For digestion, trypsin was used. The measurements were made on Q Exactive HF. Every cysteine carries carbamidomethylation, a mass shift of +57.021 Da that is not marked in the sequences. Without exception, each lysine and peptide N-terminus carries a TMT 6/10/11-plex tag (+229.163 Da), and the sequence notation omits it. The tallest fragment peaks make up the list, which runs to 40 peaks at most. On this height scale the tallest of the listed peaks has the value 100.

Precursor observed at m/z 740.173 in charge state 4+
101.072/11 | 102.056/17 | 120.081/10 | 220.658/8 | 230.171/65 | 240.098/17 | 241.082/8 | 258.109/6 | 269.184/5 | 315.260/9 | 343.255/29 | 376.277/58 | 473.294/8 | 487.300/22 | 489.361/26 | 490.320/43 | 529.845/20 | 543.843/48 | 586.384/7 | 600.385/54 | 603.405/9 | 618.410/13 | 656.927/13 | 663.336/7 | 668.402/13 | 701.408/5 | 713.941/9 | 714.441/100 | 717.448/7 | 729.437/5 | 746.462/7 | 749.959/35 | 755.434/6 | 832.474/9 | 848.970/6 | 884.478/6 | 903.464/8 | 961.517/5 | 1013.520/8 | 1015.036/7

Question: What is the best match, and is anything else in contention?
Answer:
#1 KTPMGIILDALEQQEDNINK 0.99

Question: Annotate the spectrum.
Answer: {"101.072": "immonium Q", "102.056": "immonium E", "230.171": "tag ion", "240.098": "int EQ-H2O", "258.109": "int EQ", "376.277": "y(1)", "473.294": "y(2)-NH3", "487.300": "b(5)++", "490.320": "y(2)", "543.843": "b(6)++", "586.384": "y(3)-NH3", "600.385": "b(7)++", "603.405": "y(3)", "656.927": "b(8)++", "714.441": "b(9)++", "717.448": "y(4)", "749.959": "b(10)++", "832.474": "y(5)", "961.517": "y(6)"}